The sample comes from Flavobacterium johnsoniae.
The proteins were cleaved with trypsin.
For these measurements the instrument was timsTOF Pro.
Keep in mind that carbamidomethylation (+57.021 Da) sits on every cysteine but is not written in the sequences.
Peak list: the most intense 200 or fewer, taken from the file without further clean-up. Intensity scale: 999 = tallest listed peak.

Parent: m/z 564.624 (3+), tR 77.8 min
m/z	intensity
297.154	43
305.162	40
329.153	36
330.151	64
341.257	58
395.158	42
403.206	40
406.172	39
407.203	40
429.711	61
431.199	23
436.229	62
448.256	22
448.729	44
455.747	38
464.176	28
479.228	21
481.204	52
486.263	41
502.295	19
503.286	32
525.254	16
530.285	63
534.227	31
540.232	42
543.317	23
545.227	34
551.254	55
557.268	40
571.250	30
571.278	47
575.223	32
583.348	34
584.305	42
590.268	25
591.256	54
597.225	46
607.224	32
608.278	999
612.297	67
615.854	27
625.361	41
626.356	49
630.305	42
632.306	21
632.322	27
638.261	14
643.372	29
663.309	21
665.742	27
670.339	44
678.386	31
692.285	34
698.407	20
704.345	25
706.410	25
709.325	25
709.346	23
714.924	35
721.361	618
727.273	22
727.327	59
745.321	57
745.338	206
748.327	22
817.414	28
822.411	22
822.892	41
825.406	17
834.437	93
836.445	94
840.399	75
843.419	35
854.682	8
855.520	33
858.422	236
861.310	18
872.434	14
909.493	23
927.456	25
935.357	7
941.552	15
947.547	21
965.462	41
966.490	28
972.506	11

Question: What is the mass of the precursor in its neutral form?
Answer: It is 1690.850 Da, since (m/z − 1.00728) × 3 gives that value.

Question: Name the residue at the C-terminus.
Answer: It is arginine (R).

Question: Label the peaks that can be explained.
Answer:
mz,ion
436.229,y3
551.254,y4
608.278,y5
721.361,y6
834.437,y7
947.547,y8
630.305,b6
745.338,b7
858.422,b8
305.162,y2-17
534.227,y4-17
590.268,y5-18
591.256,y5-17
704.345,y6-17
817.414,y7-17
612.297,b6-18
727.327,b7-18
840.399,b8-18

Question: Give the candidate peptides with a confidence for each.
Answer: NDVTSLDIILGDNFR
Posterior probability: 99%

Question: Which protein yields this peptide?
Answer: NTE family protein (SAMN05444388_10988, A0A1M5S1J3), residues 457 to 471 (shared; other genes: 1).